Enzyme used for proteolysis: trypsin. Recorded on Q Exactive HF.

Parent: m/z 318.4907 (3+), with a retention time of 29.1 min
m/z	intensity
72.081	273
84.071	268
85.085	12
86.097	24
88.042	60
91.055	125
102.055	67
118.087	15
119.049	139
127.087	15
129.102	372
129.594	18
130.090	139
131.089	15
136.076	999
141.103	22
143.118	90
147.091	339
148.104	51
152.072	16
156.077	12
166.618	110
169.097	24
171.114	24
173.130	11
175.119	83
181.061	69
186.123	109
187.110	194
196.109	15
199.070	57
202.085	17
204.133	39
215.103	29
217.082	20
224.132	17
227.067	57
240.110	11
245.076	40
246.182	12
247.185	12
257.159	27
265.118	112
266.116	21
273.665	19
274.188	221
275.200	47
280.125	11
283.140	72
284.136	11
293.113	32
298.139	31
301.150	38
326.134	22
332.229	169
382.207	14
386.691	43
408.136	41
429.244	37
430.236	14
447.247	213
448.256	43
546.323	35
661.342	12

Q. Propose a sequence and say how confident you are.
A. YEDVDGKK
Match probability: 98%
Not ruled out: none close

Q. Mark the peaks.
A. 72.08 -> imm(V) | 102.06 -> imm(E) | 129.10 -> y1-H2O | 129.59 -> y2-NH3 2+ | 136.08 -> imm(Y) | 166.62 -> y3 2+ | 224.13 -> y4 2+ | 265.12 -> a2 | 273.67 -> y5 2+ | 293.11 -> b2 | 301.15 -> int(DGK) | 332.23 -> y3 | 386.69 -> y7-H2O 2+ | 408.14 -> b3 | 429.24 -> y4-H2O | 546.32 -> y5 | 661.34 -> y6

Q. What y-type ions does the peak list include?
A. y3, y4, y5 and y6.

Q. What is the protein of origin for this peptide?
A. Phosphoglycerate kinase (pgk, Q04LZ5, Streptococcus pneumoniae), residues 120 to 127.

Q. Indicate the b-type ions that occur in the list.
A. b2 and b3.

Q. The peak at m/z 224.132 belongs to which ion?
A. The signal at m/z 224.132 corresponds to y4 2+, namely the last 4 residues (DGKK), charge 2+.